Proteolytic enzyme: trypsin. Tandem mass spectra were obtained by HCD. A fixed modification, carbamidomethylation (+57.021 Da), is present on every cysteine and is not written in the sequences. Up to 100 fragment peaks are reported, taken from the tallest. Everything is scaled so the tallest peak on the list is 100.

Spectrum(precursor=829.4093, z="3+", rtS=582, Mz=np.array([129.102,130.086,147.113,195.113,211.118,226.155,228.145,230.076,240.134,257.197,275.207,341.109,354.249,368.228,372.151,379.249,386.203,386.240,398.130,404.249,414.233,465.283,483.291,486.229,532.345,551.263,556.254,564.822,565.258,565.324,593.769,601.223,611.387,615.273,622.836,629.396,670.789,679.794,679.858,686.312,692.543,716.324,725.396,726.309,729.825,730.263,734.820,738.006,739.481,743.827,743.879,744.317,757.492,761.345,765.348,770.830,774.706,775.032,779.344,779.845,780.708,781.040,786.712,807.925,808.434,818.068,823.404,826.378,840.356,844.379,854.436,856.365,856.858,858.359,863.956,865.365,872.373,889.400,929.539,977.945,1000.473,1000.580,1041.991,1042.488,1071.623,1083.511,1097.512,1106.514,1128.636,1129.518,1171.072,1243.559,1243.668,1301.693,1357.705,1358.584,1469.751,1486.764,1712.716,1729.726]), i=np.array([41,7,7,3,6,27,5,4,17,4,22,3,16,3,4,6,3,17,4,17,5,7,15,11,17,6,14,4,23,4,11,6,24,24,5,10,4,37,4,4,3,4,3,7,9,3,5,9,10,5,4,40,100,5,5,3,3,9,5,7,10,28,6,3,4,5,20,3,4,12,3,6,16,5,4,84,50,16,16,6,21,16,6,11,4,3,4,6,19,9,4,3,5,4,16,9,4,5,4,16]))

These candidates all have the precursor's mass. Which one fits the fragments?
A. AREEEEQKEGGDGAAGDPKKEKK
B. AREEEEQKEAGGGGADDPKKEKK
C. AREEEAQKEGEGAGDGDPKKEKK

Best fit: A
Matched fragment ions of the b and y series: 35 for A, 24 for B and 19 for C.

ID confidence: 99%
Peak assignments: y1 at 147.113, y2 at 275.207, y3 at 404.249, y4 at 532.345, y6 at 757.492, y6^2 at 379.249, y8 at 929.539, y9 at 1000.580, y10 at 1071.623, y11 at 1128.636, y11^2 at 564.822, y12 at 1243.668, y14 at 1357.705, y15 at 1486.764, y15^2 at 743.879, y16^2 at 807.925, b2 at 228.145, b4 at 486.229, b5 at 615.273, b6 at 744.317, b7 at 872.373, b8 at 1000.473, b9 at 1129.518, b9^2 at 565.258, b10^2 at 593.769, b11 at 1243.559, b12 at 1358.584, b12^2 at 679.794, b14^2 at 743.827, b15^2 at 779.344, b17 at 1729.726, b17^2 at 865.365, b19^2 at 977.945, b20^2 at 1041.991, b21^2 at 1106.514, y1-H2O at 129.102, y1-NH3 at 130.086, y2-H2O at 257.197, y3-H2O at 386.240, y6-H2O at 739.481, b2-NH3 at 211.118, b6-H2O at 726.309, b9-H2O^2 at 556.254, b12-H2O^2 at 670.789, b14-H2O^2 at 734.820, b15-NH3^2 at 770.830, b17-NH3 at 1712.716, b17-H2O^2 at 856.365, b17-NH3^2 at 856.858, b21-H2O^2 at 1097.512, a6 at 716.324, a7 at 844.379, precursor-H2O^3 at 823.404, int(PK) at 226.155, int(GGD) at 230.076, int(PKK) at 354.249, int(EQK) at 386.203, int(PKKE) at 483.291, int(PKKEK) at 611.387, y11^2 isotope at 565.324, b15^2 isotope at 779.845, y16^2 isotope at 808.434, b20^2 isotope at 1042.488